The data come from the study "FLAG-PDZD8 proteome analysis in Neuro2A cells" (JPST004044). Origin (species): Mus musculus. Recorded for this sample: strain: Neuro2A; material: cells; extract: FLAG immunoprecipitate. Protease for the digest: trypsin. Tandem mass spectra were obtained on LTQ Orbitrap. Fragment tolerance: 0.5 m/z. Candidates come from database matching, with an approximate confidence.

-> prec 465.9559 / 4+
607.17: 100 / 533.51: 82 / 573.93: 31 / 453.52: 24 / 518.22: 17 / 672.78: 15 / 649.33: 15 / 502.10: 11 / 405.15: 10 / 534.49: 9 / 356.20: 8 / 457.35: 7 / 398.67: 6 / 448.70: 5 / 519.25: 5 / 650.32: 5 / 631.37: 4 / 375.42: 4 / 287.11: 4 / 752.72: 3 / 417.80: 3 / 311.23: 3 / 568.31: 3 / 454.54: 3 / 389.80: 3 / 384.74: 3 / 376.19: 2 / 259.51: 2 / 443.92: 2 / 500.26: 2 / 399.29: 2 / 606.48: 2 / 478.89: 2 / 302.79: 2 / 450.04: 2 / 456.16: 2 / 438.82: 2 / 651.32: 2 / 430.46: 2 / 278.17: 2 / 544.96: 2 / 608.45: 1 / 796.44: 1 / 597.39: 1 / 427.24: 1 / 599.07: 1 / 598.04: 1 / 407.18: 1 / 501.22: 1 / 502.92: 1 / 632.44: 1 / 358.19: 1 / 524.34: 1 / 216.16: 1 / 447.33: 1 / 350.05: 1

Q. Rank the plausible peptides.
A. AASQC[Carbamidomethyl]MFC[Carbamidomethyl]AYVC[Carbamidomethyl]HKK (99%)

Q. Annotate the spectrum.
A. {"y8+++": 356.20, "b7-H2O++": 389.80, "b7++": 398.67, "y9+++": 405.15, "y6++": 417.80, "y7++": 453.52, "b5-H2O+": 500.26, "y11+++": 502.10, "b5+": 518.22, "b5+ isotope": 519.25, "y8++": 533.51, "y13+++": 573.93, "y9++": 607.17, "b6+": 649.33, "b6+ isotope": 650.32, "y10++": 672.78}

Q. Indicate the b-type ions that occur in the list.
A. b5, b6 and b7.

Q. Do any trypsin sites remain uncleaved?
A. Cleavage did not occur after K14; the total is 1.

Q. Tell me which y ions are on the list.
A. y6, y7, y8, y9, y10, y11 and y13.

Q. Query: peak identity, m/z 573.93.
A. Peak at m/z 573.93, assigned y13+++: the last 13 residues (SQCMFCAYVCHKK), charge 3+.